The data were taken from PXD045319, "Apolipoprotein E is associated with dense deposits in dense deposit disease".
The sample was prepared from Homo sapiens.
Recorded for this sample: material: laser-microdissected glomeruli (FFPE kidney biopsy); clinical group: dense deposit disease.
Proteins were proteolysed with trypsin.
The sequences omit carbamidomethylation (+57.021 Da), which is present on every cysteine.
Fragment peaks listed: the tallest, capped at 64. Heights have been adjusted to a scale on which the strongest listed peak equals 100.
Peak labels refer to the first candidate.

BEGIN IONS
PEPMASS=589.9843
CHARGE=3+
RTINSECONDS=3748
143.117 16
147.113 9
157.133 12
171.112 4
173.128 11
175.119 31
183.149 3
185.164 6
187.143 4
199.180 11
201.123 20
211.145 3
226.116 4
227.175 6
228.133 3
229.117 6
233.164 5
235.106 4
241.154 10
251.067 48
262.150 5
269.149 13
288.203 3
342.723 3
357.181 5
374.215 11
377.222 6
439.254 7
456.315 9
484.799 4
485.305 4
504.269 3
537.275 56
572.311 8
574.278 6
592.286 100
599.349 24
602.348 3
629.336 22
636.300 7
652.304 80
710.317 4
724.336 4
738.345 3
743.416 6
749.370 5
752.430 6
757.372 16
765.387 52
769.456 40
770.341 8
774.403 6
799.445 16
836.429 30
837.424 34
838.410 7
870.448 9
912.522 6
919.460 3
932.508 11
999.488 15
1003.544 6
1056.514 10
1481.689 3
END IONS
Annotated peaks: 143.12 = int(LG-CO); 171.11 = int(LG); 175.12 = y1+; 201.12 = int(LD-CO); 228.13 = int(LN); 229.12 = int(LD); 235.11 = int(YA); 357.18 = y3-NH3+; 374.22 = y3+; 485.31 = b5+; 537.28 = y4+; 599.35 = b6+; 652.30 = y5+; 752.43 = b8-NH3+; 765.39 = y6+; 769.46 = b8+; 836.43 = y7+; 932.51 = b9+; 999.49 = y8+; 1003.54 = b10+; 1056.51 = y9+
Best match: TGK[Methyl]ALNLGYALDYAQR
Probability: 85%
Competing matches: another sequence or form (prob. 15%)
Mods: methylation on K3; Elemental formula: C79H126N22O24; Calculated mass: 1766.9315 Da; Error: -0.3 ppm; Bonds covered: 10 of 15; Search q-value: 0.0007; Source protein: Collagen alpha-3(VI) chain (COL6A3, P12111); Precursor neutral mass: 1766.931 Da; Residues the ladder does not order: T1-L5, A14-Q15